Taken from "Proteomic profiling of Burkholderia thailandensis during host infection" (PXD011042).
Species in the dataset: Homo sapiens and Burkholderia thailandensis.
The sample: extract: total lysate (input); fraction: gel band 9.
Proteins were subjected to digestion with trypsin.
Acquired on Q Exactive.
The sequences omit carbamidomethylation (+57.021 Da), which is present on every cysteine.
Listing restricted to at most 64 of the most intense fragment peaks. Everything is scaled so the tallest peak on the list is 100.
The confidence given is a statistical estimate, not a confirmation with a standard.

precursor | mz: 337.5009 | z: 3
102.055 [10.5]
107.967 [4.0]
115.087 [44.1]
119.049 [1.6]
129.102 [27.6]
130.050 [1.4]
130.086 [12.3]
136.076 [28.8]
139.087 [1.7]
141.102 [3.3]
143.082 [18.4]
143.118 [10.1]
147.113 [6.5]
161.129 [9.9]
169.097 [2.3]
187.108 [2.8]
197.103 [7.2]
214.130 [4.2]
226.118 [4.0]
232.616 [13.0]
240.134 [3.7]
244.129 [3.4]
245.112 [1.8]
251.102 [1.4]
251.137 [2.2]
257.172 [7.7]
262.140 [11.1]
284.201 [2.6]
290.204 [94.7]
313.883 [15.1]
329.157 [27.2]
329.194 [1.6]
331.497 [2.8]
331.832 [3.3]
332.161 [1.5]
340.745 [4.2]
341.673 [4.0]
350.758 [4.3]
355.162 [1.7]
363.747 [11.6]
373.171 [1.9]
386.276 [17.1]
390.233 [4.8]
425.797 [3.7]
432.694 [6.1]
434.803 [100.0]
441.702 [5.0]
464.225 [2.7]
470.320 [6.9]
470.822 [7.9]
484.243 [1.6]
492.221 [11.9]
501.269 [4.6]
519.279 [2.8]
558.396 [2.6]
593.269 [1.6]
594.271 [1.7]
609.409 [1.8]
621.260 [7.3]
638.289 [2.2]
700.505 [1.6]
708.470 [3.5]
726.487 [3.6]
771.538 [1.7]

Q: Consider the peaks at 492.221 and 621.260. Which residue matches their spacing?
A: Observed 129.039, residue mass 129.043, matched to glutamate (E).

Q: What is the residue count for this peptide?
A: Length: 8 residues.

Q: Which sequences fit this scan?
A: GRDYEKDK, 0.99

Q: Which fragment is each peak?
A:
- 147.113: y1+ +K
- 262.140: y2+ +D
- 390.233: y3+ +K
- 519.279: y4+ +E
- 341.673: y5++ +Y
- 214.130: b2+ +GR
- 329.157: b3+ +D
- 492.221: b4+ +Y
- 621.260: b5+ +E
- 432.694: b7++ +KD
- 129.102: y1-H2O+
- 130.086: y1-NH3+
- 244.129: y2-H2O+
- 245.112: y2-NH3+
- 187.108: y3-NH3++
- 501.269: y4-H2O+
- 251.137: y4-H2O++
- 197.103: b2-NH3+
- 464.225: a4+
- 593.269: a5+
- 331.497: precursor-H2O+++
- 355.162: internal EKD-H2O
- 373.171: internal EKD
- 102.055: immonium E
- 136.076: immonium Y
- 331.832: precursor-H2O+++ 13C

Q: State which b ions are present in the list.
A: b2, b3, b4, b5 and b7.

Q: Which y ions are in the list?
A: y1, y2, y3, y4 and y5.